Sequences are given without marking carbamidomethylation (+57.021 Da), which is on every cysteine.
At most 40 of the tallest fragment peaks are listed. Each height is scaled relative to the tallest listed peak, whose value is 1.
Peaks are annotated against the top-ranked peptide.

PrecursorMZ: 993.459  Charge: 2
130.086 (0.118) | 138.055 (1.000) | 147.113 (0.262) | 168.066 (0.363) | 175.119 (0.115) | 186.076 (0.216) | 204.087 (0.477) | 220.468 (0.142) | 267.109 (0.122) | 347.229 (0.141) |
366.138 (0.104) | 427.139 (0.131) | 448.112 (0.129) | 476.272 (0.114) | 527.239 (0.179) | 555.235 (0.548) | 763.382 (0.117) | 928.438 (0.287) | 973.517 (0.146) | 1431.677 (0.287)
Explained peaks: y1-NH3 (130.086), y1 (147.113), y3 (347.229), internal CEH (427.139), y4 (476.272), a4 (527.239), b4 (555.235), y7 (763.382), y9 (973.517), y13 (1431.677)
Likeliest peptide: KCEHPNSCPLSAEESIK, 90%
Modifications: only the fixed ones
Matched intensity: 41%
Observed mass: 1984.903 Da

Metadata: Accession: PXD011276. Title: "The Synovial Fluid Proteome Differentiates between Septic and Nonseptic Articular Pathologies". Derived from Equus caballus. Sample conditions: material: synovial fluid; health: healthy; collection: post mortem, abattoir; extract: ProteoMiner low-abundance protein enrichment, on-bead tryptic digest. Proteins were proteolysed with trypsin. Spectrometer: Q Exactive.